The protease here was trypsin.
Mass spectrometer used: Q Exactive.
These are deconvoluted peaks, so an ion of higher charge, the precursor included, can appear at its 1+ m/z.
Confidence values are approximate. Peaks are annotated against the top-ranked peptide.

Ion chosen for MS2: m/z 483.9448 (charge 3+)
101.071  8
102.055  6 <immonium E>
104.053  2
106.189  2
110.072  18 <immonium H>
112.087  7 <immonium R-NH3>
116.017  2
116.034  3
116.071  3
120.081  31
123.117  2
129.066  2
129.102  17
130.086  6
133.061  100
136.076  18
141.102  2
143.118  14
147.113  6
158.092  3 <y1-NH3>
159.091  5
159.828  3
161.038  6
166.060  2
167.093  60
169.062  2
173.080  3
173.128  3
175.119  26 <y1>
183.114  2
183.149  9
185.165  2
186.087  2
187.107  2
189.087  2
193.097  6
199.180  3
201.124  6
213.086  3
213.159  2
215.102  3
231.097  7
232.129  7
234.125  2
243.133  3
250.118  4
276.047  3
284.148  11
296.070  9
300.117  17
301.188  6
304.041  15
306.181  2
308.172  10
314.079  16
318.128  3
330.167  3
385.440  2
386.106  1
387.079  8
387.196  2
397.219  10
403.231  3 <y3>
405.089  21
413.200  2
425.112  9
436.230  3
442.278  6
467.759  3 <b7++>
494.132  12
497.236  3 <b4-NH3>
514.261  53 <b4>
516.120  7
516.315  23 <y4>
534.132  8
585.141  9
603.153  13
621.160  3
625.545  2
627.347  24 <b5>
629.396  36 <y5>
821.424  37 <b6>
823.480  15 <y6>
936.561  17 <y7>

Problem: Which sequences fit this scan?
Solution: RIEDIH[+57.0215]LLVER (90%)

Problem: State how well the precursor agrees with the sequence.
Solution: The error is +1.8 ppm relative to the theoretical m/z of 483.9439.

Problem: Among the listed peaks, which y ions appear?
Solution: y1, y3, y4, y5, y6 and y7.